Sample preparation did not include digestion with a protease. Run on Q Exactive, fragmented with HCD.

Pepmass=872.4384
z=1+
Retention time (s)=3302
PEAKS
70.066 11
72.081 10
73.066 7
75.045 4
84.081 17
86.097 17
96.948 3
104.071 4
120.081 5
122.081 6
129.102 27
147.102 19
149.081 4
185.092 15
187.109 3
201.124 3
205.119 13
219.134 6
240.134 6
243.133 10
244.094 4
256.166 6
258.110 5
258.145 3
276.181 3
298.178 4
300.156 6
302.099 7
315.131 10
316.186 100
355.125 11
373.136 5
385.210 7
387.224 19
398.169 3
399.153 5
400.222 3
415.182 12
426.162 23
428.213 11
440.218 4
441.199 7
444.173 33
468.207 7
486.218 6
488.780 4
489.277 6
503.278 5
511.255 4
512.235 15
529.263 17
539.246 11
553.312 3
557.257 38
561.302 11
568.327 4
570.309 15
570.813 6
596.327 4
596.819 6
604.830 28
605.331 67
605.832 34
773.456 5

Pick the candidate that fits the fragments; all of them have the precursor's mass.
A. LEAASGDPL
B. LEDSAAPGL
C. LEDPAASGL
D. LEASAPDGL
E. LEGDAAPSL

LEGDAAPSL, listed as E.

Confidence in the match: 0.99
Annotated peaks: 316.186 = y3, 557.257 = b6, 387.224 = y4, 529.263 = a6, 86.097 = immonium L/I, 415.182 = b4, 70.066 = immonium P, 539.246 = b6-H2O, 243.133 = b2, 315.131 = internal GDAA, 468.207 = b5-H2O, 302.099 = internal EGD, 240.134 = internal AAP, 219.134 = y2, 486.218 = b5, 300.156 = b3, 258.110 = internal DAA, 373.136 = internal EGDA, 244.094 = internal GDA, 298.178 = y3-H2O, 201.124 = y2-H2O